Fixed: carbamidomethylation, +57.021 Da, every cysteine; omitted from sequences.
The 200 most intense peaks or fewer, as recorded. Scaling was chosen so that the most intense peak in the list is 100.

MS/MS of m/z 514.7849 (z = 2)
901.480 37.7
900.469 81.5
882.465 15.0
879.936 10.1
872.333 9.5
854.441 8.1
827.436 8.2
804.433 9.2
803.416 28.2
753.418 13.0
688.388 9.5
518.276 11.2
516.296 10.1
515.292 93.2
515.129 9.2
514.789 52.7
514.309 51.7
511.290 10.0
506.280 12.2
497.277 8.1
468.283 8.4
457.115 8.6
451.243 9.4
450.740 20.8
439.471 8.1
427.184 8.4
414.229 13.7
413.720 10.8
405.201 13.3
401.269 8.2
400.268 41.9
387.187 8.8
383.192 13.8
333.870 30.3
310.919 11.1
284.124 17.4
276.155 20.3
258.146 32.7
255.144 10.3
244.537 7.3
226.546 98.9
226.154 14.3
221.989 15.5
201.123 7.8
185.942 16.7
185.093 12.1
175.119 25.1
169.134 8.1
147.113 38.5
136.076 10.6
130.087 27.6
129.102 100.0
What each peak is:
- y1 +K, 147.113
- y2 +E, 276.155
- y3 +E, 405.201
- y4 +L, 518.276
- y6 +AV, 688.388
- y7 +D, 803.416
- y8 +P, 900.469
- y8++, 450.740
- b2 +KP, 226.154
- b5 +DAV, 511.290
- b7 +LE, 753.418
- b8 +E, 882.465
- y1-H2O, 129.102
- y1-NH3, 130.087
- y2-H2O, 258.146
- y3-H2O, 387.187
- prec-NH3++, 506.280
- prec++, 514.789
- internal-PDA, 284.124
- internal-PDAV, 383.192
- y8++ M+1, 451.243
- y8 M+1, 901.480
Shortlist:
1. KPDAVLEEK (prob. 99%)
Chemical formula: C45H77N11O16 | Calculated monoisotopic mass: 1027.5550 Da | Precursor error: +0.3 ppm | Intensity explained: 50% | Backbone bonds with an ion: 7 of 8 | From protein: Ketoreductase domain-containing protein (FOMPIDRAFT_67625, S8G615) | Protein positions: 748-756 | Residues whose order the peaks leave open: A4-V5

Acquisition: Taxon: Fomitopsis pinicola. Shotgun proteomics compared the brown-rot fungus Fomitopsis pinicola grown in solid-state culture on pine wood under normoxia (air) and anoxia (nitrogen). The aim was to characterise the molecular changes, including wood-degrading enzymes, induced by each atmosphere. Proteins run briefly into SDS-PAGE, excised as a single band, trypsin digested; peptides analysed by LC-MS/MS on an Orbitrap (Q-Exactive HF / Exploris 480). Digestion protease: trypsin. The experiment used Orbitrap Exploris 480 as its mass spectrometer.